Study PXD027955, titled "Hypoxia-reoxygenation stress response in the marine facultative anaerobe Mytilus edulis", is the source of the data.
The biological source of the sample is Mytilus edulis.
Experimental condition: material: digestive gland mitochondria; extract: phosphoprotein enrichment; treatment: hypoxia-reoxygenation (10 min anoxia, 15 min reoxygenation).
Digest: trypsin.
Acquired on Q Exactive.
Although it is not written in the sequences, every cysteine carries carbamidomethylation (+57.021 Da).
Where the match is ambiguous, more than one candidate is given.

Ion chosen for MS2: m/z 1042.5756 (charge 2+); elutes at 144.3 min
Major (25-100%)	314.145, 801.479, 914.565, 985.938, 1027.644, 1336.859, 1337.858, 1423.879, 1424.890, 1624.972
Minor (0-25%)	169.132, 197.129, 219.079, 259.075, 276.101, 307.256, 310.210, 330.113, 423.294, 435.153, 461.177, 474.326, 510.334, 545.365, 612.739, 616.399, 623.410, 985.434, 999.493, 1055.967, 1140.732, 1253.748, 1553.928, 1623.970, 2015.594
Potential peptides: {"NAQM[+15.9949]AESPVLLIGGAAATLLK": 0.99}
Mods: oxidation on M4
Monoisotopic mass: 2083.1347 Da
Error: +0.9 ppm
Intensity explained: 76%
Interpreted peaks:
| m/z | ion |
|---|---|
| 169.13 | internal-PV-CO |
| 197.13 | internal-PV |
| 219.08 | internal-M[+15.9949]A |
| 276.10 | internal-QM[+15.9949] |
| 310.21 | internal-PVL |
| 314.15 | b3 |
| 423.29 | internal-PVLL |
| 435.15 | internal-M[+15.9949]AES |
| 461.18 | b4 |
| 474.33 | y4 |
| 545.37 | y5 |
| 616.40 | y6 |
| 801.48 | y9 |
| 914.57 | y10 |
| 1027.64 | y11 |
| 1140.73 | y12 |
| 1336.86 | y14 |
| 1337.86 | y14 M+1 |
| 1423.88 | y15 |
| 1424.89 | y15 M+1 |
| 1623.97 | y17 |